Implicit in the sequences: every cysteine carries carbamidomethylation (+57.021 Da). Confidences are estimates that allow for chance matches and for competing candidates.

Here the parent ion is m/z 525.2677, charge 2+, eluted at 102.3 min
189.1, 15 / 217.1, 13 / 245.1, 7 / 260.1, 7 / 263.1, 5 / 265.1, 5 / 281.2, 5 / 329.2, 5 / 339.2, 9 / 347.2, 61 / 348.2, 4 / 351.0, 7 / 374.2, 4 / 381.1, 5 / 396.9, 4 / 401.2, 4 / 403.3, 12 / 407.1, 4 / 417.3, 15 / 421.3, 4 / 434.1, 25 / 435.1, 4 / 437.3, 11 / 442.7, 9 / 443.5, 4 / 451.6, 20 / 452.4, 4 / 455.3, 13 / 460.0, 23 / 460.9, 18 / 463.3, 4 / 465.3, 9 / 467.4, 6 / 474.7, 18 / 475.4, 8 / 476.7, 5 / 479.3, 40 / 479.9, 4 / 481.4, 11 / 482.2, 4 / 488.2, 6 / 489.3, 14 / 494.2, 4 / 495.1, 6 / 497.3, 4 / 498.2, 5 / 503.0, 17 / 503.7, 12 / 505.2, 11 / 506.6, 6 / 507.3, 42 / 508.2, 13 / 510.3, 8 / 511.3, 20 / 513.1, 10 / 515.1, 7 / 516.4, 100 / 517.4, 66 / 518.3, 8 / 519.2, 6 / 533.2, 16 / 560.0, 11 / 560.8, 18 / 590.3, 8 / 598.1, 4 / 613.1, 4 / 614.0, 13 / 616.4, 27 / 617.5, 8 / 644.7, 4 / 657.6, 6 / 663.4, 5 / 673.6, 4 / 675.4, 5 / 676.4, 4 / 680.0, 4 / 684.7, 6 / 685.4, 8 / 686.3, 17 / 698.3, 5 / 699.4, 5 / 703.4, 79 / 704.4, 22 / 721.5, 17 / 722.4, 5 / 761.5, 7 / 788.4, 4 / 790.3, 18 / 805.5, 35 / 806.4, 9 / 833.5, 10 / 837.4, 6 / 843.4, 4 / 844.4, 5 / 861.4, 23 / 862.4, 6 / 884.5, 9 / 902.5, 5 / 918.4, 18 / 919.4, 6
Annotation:
189.1 → y2
260.1 → y3
347.2 → y4
616.4 → y7
788.4 → y9
434.1 → b4
533.2 → b5
590.3 → b6
703.4 → b7
790.3 → b8
861.4 → b9
918.4 → b10
329.2 → y4-H2O
245.1 → b2-NH3
685.4 → b7-H2O
686.3 → b7-NH3
843.4 → b9-H2O
844.4 → b9-NH3
505.2 → a5
675.4 → a7
516.4 → precursor-H2O++
435.1 → b4 M+1
617.5 → y7 M+1
704.4 → b7 M+1
862.4 → b9 M+1
919.4 → b10 M+1
Sequence: NFGDVGLSAGL
Match confidence: 0.99
Mods: none | Formula: C46H72N12O16 | Calculated mass: 1048.5189 Da | Precursor mass error: +1.8 ppm | Intensity explained: 40% | Bond coverage: 8 of 10 | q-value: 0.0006 | From protein: Amino acid transporter heavy chain SLC3A2 (SLC3A2, P08195) | Protein's organism: Homo sapiens | Observed mass: 1048.521 Da

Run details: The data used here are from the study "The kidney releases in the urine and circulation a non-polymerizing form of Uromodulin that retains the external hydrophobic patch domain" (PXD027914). The biological source of the sample is Homo sapiens. Proteins were digested with chymotrypsin. The fragmentation method was CID. The fragment scans are low resolution (about ±0.5 m/z).